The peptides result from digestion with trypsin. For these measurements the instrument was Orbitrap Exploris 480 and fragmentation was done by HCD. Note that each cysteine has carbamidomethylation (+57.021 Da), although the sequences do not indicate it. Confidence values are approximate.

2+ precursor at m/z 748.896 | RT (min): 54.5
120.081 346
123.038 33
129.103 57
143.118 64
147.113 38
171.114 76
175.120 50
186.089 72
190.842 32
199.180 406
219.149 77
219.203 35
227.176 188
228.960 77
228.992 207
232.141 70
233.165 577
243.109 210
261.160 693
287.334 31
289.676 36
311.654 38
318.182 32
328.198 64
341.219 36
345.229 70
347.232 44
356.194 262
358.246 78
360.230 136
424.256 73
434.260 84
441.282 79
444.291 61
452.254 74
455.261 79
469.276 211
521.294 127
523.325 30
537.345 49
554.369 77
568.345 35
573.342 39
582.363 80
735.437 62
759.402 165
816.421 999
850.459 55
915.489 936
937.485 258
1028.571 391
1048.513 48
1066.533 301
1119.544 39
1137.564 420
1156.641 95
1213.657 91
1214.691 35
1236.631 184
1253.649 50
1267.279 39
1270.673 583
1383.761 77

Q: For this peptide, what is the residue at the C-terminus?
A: Lysine, written K.

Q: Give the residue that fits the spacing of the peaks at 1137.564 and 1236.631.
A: They sit 99.067 apart, and that matches valine (V) (residue mass 99.068).

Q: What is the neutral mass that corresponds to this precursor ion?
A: 1495.777 Da, i.e. (m/z − 1.00728) × 2.

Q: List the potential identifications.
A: {"LFVAESDTLSSLSK": "confident"}

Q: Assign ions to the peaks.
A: {"120.08": "Imm-F", "129.10": "y1-18", "147.11": "y1", "233.17": "a2", "261.16": "b2", "318.18": "int(FVA)", "347.23": "y3", "360.23": "b3", "434.26": "y4", "521.29": "y5", "735.44": "y7", "850.46": "y8", "937.49": "y9", "1048.51": "y10-18", "1066.53": "y10", "1119.54": "y11-18", "1137.56": "y11", "1236.63": "y12"}
Apparently also in the isolation window: ILGGQIVGGEEVLGR, 2+, precursor 748.92. Ions: y1 175.12, b2 227.18, y2 232.14, b4 341.22, y4 444.29, b5 469.28, b6 582.36, y7 759.40, y8 816.42, y9 915.49, y10 1028.57, y11 1156.64, y12 1213.66, y13 1270.67, y14 1383.76